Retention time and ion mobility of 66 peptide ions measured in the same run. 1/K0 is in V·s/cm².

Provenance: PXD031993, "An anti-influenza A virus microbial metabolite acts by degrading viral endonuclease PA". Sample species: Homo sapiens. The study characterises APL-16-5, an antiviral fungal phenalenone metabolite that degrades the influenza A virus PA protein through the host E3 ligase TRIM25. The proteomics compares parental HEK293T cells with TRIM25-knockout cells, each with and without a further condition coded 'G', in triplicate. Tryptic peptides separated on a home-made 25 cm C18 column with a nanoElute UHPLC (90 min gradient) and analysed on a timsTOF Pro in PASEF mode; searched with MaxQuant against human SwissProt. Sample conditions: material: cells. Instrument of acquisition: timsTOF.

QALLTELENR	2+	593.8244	44.9	0.942
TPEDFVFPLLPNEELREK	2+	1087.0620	75.1	1.241
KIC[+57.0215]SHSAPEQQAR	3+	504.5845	6.5	0.817
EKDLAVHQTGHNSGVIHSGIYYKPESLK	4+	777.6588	23.6	1.047
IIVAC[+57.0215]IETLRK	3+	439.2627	39.2	0.767
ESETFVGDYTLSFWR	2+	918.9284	79.6	1.124
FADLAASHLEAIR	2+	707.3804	43.3	1.086
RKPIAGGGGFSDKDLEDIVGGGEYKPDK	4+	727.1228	41.3	1.017
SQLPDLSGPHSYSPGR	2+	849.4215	31.6	1.085
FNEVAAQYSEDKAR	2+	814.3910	17.3	1.134
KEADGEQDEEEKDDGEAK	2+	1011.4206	6.5	1.113
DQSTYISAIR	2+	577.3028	34.1	0.906
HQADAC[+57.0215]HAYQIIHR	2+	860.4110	13.6	1.111
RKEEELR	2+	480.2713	3.6	0.822
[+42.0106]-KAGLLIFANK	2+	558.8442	77.4	0.908
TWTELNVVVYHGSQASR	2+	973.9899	48.3	1.209
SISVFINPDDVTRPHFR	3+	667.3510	54.4	0.931
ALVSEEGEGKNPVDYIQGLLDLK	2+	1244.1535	83.6	1.333
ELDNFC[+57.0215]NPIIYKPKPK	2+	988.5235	39.0	1.154
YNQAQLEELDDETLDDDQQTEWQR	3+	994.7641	54.5	1.029
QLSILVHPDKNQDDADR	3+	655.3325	26.2	0.885
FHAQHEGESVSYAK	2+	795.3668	7.9	1.078
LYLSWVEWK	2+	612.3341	75.0	0.922
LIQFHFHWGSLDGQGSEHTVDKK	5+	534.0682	47.6	0.815
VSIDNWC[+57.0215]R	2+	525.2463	32.3	0.860
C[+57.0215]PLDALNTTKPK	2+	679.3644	24.5	1.026
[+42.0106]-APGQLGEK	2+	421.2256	34.4	0.784
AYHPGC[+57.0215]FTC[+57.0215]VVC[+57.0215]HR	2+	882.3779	23.8	1.110
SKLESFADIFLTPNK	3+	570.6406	69.3	0.836
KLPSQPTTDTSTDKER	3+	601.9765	7.7	0.875
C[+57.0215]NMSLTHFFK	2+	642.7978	44.9	0.986
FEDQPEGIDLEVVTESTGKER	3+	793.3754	39.1	0.930
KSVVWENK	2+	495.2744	10.5	0.860
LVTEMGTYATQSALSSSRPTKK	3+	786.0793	32.5	1.020
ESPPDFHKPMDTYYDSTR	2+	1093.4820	31.7	1.217
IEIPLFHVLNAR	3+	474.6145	74.4	0.819
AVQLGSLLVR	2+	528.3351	55.5	0.904
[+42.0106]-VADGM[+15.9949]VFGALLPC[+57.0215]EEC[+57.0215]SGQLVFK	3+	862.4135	67.7	0.965
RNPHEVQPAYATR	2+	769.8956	7.4	1.021
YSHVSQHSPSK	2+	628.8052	6.2	0.933
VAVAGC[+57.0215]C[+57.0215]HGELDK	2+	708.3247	10.6	1.004
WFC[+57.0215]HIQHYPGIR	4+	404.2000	32.9	0.777
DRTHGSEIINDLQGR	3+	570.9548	26.0	0.790
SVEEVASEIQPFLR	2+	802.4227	70.2	1.114
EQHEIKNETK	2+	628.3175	3.9	0.927
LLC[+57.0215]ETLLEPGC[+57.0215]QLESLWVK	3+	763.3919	84.4	0.930
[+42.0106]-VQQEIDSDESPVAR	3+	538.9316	35.6	0.770
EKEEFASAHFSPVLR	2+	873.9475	35.9	1.105
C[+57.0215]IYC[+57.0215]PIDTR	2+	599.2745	31.1	0.933
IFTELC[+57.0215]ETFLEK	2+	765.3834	67.4	1.062
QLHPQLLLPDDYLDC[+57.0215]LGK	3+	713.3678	72.9	0.905
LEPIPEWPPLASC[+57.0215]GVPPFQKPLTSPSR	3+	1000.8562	78.5	1.049
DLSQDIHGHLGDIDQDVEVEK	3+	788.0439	49.3	0.970
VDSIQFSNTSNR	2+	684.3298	23.2	0.963
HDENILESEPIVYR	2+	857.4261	45.4	1.074
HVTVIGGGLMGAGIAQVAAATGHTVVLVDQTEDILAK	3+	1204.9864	86.4	1.244
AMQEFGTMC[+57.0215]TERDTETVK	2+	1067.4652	28.6	1.274
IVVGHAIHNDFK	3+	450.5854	17.7	0.819
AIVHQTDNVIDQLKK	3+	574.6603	28.1	0.863
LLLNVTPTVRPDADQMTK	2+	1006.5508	50.0	1.189
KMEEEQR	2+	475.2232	2.4	0.803
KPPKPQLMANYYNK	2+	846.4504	20.0	1.093
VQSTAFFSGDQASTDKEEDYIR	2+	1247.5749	42.7	1.309
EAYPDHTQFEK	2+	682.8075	14.0	0.960
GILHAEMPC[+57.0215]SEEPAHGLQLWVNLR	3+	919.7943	66.2	1.052
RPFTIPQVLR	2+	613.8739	47.8	0.933